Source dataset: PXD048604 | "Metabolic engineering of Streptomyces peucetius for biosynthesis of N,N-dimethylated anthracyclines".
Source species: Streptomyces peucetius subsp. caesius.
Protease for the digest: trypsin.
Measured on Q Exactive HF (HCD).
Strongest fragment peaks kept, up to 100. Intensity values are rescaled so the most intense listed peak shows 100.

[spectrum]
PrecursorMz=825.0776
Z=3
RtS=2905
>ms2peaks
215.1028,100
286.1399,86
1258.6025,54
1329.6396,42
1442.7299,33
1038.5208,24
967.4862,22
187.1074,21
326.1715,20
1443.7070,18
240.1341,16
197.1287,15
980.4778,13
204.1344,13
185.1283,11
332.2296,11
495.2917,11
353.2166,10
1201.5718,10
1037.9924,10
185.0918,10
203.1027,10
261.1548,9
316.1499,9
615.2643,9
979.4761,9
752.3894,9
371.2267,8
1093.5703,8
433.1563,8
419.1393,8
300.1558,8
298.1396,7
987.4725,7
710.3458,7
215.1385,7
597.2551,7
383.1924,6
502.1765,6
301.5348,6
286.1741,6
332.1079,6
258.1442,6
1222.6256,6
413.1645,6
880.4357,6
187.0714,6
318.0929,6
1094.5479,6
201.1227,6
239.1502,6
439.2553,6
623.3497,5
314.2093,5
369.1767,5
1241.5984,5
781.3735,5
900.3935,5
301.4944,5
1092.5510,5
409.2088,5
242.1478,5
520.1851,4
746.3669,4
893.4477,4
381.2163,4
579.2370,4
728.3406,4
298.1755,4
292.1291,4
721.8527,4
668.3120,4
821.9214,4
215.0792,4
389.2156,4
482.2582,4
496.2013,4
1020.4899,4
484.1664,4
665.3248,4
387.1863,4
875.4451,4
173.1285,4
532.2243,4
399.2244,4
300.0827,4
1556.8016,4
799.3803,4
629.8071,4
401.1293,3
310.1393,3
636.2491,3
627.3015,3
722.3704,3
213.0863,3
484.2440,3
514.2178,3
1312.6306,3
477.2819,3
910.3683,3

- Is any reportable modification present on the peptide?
  Negative.

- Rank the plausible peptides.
  - VDALTTDDSILAGYASQEQYKGK, probability 0.99

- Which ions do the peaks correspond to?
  [(204.1344, "y2"), (332.2296, "y3"), (495.2917, "y4"), (623.3497, "y5"), (752.3894, "y6"), (967.4862, "y8"), (484.2440, "y8++"), (1038.5208, "y9"), (1201.5718, "y10"), (1258.6025, "y11"), (629.8071, "y11++"), (1329.6396, "y12"), (665.3248, "y12++"), (1442.7299, "y13"), (821.9214, "y15++"), (987.4725, "y18++"), (1037.9924, "y19++"), (1094.5479, "y20++"), (215.1028, "b2"), (286.1399, "b3"), (399.2244, "b4"), (477.2819, "y4-H2O"), (1312.6306, "y12-NH3"), (381.2163, "b4-H2O"), (482.2582, "b5-H2O"), (900.3935, "b9-H2O"), (187.1074, "a2"), (258.1442, "a3"), (371.2267, "a4"), (173.1285, "internal SI-CO"), (185.0918, "internal TT-H2O"), (185.1283, "internal AL"), (187.0714, "internal DA"), (197.1287, "internal LT-H2O"), (201.1227, "internal SI"), (203.1027, "internal TT"), (215.1385, "internal LT"), (242.1478, "internal LAG"), (286.1741, "internal ALT"), (292.1291, "internal QY"), (298.1396, "internal DSI-H2O"), (300.0827, "internal DDS-H2O"), (300.1558, "internal DAL"), (314.2093, "internal SIL"), (316.1499, "internal DSI"), (318.0929, "internal DDS"), (332.1079, "internal TDD"), (419.1393, "internal TDDS"), (433.1563, "internal TTDD")]

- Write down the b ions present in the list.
  b2, b3 and b4.

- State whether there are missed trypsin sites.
  1 altogether: after K21.

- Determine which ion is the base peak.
  m/z 215.1028 = b2; the first 2 residues (VD), charge 1+.

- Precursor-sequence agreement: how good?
  Since the calculated m/z is 825.0746, the error works out to +3.6 ppm.